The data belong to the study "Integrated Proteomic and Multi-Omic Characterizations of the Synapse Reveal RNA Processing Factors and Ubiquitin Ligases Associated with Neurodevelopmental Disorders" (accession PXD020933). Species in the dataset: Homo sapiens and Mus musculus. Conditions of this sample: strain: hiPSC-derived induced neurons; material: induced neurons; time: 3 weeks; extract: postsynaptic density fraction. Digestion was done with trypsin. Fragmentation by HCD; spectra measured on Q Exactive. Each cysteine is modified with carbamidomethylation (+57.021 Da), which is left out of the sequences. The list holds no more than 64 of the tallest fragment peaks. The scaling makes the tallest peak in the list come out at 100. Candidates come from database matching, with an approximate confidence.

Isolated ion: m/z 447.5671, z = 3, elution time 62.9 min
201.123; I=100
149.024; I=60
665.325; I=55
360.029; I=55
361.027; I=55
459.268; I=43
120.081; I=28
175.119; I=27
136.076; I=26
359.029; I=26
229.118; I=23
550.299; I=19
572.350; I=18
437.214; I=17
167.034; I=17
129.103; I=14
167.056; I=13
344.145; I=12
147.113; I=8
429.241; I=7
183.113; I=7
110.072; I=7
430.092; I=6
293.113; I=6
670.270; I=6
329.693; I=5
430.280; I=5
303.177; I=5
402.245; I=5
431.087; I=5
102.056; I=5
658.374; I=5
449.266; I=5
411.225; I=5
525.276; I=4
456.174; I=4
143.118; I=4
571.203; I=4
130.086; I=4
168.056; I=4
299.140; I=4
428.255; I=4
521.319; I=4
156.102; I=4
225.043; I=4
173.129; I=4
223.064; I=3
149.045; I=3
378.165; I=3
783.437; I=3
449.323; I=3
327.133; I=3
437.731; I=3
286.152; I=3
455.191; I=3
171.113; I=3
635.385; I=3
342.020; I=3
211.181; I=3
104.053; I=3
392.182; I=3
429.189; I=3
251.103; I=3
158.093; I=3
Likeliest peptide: VDYYEVLGVQR 99%
Modified residues: none | Elemental formula: C61H93N15O19 | Mass error: +1.7 ppm | Intensity explained: 18% | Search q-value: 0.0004 | Measured neutral mass: 1339.679 Da | Residues the ladder does not order: V1-Y3, Y4-E5
Annotation:
175.119 y1
303.177 y2
402.245 y3
459.268 y4
572.350 y5
378.165 b3
670.270 b5
158.093 y1-NH3
286.152 y2-NH3
783.437 y7-NH3
102.056 E immonium
136.076 Y immonium